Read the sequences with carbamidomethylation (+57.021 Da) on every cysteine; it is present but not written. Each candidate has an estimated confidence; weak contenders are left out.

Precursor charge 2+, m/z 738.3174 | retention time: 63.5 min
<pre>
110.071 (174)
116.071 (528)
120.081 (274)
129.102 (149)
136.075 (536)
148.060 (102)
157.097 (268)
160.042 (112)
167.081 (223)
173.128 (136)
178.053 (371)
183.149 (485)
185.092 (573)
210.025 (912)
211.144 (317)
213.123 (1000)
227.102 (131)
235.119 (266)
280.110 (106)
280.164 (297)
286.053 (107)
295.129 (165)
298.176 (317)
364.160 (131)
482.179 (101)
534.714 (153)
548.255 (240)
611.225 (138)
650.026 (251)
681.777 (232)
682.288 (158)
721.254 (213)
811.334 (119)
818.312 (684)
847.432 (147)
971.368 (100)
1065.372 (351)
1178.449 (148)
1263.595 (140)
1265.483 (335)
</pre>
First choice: LPSISCPHECFE
ID confidence: 99%
Other possibilities: none
Modified residues: only the fixed ones
Formula: C63H94N16O21S2
Theoretical neutral mass: 1474.6221 Da
Mass error: -1.2 ppm
Intensity explained: 39%
Bond coverage: 8 of 11
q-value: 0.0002
Source protein: Ly6/PLAUR domain-containing protein 5 (LYPD5, Q6UWN5)
Species: Homo sapiens
Specificity: one end was not made by the enzyme
Order not shown by the fragments: S5-C6, H8-C10
Fragment matches:
imm. H	110.071
imm. F	120.081
y1	148.060
a2	183.149
b2	211.144
b3-H2O	280.164
y2	295.129
b3	298.176
internal PHE	364.160
internal SCPH	482.179
y11 2+	681.777
y5	721.254
y6	818.312
y8	1065.372
y9	1178.449
y10	1265.483

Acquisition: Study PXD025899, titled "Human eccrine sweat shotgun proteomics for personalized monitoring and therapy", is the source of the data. The sample originates from Homo sapiens. Experimental condition: run type: pooled QC. Enzyme used for proteolysis: trypsin. Instrument: Q Exactive Plus; fragmentation: HCD.